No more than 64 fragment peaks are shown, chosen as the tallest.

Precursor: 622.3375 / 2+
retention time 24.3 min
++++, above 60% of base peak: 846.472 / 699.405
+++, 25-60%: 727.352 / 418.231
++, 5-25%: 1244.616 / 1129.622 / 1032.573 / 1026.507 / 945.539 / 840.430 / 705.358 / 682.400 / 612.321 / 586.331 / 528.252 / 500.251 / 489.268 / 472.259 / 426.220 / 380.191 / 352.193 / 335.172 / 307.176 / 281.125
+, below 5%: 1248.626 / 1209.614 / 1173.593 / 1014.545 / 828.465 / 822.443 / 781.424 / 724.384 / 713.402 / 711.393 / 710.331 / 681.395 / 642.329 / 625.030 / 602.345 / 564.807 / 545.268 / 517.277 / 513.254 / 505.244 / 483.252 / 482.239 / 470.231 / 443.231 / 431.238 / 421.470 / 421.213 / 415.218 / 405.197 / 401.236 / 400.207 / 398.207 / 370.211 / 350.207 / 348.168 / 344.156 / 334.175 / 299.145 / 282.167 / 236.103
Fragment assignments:
* 281.125 = b3-H2O
* 334.175 = SVF internal
* 350.207 = y7^2
* 370.211 = a4
* 380.191 = b4-H2O
* 398.207 = b4
* 418.231 = y4
* 489.268 = y5
* 517.277 = a5
* 545.268 = b5
* 602.345 = y6
* 642.329 = b6
* 681.395 = y7-H2O
* 699.405 = y7
* 828.465 = y8-H2O
* 846.472 = y8
* 945.539 = y9
* 1014.545 = y10-H2O
* 1032.573 = y10
* 1129.622 = y11
Best match: (+57.02)-GPSVFPLAPSSK (fairly high, 85%)
Calculated monoisotopic mass: 1242.6608 Da | Intensity explained: 58% | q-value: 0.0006 | Precursor neutral mass: 1242.660 Da | Order not shown by the fragments: P9-K12

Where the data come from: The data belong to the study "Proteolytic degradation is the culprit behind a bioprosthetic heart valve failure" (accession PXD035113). Sample organism: Homo sapiens. Proteins were digested with trypsin. Source instrument: maXis.